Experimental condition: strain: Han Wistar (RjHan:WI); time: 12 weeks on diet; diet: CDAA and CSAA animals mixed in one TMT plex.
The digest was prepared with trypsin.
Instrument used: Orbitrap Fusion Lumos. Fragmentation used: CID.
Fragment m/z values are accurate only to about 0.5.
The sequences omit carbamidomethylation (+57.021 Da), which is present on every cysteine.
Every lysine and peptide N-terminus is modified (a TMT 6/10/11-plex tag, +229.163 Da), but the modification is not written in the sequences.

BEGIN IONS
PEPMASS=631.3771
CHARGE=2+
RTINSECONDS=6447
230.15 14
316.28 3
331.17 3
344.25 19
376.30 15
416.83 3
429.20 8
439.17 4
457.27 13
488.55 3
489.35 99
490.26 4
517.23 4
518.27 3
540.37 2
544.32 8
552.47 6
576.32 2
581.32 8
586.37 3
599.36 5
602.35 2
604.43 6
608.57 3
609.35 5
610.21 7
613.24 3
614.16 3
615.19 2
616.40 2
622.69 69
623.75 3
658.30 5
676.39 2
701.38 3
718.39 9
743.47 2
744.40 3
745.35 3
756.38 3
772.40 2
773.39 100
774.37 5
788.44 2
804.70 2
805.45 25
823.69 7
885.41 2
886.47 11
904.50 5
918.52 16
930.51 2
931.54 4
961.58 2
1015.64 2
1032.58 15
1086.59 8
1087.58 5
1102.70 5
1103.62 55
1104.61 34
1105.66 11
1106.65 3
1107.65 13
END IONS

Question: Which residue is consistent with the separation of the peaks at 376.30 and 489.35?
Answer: The gap equals 113.05 and corresponds to leucine or isoleucine (L/I), which has a residue mass of 113.08.

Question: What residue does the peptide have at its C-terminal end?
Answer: That is lysine (K).

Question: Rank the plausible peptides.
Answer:
  NLSNDLK 0.99

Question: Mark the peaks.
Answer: a1 = 316.28 | b1 = 344.25 | y1 = 376.30 | a2 = 429.20 | b2 = 457.27 | y2 = 489.35 | y2 isotope = 490.26 | b3 = 544.32 | y3-H2O = 586.37 | y3 = 604.43 | parent-H2O^2+ = 622.69 | b4 = 658.30 | y4-NH3 = 701.38 | y4 = 718.39 | b5-NH3 = 756.38 | b5 = 773.39 | b5 isotope = 774.37 | y5-NH3 = 788.44 | y5 = 805.45 | b6 = 886.47 | y6 = 918.52

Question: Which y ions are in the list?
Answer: y1, y2, y3, y4, y5 and y6.

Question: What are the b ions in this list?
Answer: b1, b2, b3, b4, b5 and b6.